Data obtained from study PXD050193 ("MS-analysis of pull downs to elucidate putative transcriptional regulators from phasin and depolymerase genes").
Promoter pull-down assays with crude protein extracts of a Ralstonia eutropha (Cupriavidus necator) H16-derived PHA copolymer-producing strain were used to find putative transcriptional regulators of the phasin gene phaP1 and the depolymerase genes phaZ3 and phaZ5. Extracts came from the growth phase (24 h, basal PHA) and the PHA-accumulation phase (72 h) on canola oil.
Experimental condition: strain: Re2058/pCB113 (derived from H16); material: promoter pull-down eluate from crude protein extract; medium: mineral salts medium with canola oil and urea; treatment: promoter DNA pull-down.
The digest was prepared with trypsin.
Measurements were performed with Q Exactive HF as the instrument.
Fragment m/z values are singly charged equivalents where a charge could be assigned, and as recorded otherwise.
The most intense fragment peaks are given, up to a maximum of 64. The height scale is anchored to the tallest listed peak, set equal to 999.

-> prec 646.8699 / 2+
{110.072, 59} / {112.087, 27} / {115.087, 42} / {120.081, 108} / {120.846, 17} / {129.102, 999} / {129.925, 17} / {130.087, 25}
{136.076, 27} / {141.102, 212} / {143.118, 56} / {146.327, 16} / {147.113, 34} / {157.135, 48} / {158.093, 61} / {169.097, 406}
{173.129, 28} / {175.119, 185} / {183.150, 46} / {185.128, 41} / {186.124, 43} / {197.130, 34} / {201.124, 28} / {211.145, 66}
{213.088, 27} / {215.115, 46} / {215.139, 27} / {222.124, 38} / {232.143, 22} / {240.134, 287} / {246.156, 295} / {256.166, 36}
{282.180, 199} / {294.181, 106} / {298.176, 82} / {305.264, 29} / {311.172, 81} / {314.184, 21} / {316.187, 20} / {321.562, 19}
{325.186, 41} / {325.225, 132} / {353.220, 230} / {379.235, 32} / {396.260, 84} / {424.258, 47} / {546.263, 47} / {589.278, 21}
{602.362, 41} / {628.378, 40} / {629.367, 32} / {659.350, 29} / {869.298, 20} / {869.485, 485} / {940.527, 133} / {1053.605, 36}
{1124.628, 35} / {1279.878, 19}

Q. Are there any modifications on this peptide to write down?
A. None.

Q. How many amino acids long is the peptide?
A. 14 amino acid residues.

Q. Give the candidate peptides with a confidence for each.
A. {"APALAPLLGAGDAR": 0.99}

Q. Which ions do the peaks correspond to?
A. 112.087: R-NH3 immonium, 141.102: a2+, 157.135: int. AL-CO, 158.093: y1-NH3+, 169.097: b2+, 175.119: y1+, 183.150: int. PL-CO, 185.128: int. AL, 211.145: int. PL, 222.124: b3-H2O+, 240.134: b3+, 246.156: y2+, 256.166: int. ALA, 282.180: int. PAL, 325.225: a4+, 353.220: b4+, 396.260: a5+, 424.258: b5+, 546.263: y6+, 659.350: y7+, 869.485: y9+, 940.527: y10+, 1053.605: y11+

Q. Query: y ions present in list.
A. y1, y2, y6, y7, y9, y10 and y11.

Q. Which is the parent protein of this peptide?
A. DNA 3'-5' helicase (cB, Q0K935), residues 1094 to 1107.